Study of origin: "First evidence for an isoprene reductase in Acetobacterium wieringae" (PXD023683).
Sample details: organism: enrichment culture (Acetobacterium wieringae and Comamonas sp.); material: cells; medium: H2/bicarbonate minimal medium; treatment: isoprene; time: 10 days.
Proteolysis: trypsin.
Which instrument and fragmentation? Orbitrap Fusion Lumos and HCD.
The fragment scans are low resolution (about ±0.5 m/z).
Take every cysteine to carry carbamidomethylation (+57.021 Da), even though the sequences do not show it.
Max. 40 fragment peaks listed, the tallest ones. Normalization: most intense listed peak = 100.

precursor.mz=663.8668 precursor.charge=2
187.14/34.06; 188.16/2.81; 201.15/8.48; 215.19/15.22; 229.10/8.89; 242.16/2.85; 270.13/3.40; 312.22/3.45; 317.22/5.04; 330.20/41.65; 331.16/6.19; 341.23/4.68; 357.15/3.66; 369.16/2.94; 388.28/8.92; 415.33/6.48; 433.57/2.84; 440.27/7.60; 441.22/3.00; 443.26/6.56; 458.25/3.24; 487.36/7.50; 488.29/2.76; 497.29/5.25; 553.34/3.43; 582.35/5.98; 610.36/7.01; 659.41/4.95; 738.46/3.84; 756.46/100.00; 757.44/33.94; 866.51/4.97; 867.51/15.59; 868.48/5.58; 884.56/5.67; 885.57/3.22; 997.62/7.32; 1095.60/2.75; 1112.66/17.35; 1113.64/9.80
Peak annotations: 317.22 = y3 +GIK, 388.28 = y4 +A, 487.36 = y5 +V, 659.41 = y7 +GD, 756.46 = y8 +P, 884.56 = y9 +Q, 997.62 = y10 +L, 1112.66 = y11 +D, 215.19 = b2 +TL, 330.20 = b3 +D, 443.26 = b4 +L, 242.16 = y2-H2O, 738.46 = y8-H2O, 866.51 = y9-H2O, 867.51 = y9-NH3, 1095.60 = y11-NH3, 312.22 = b3-H2O, 553.34 = b5-H2O, 187.14 = a2, 415.33 = a4, 488.29 = y5+i, 757.44 = y8+i, 868.48 = y9-NH3+i, 885.57 = y9+i, 1113.64 = y11+i
Peptide call: TLDLQPGDVAGIK
ID confidence: very high, 99%
PTMs: none
Monoisotopic mass: 1325.7191 Da
Error: -0.0 ppm
Explained intensity: 82%
Neutral mass: 1325.719 Da
Residues the ladder does not order: T1-L2, G7-D8, G11-K13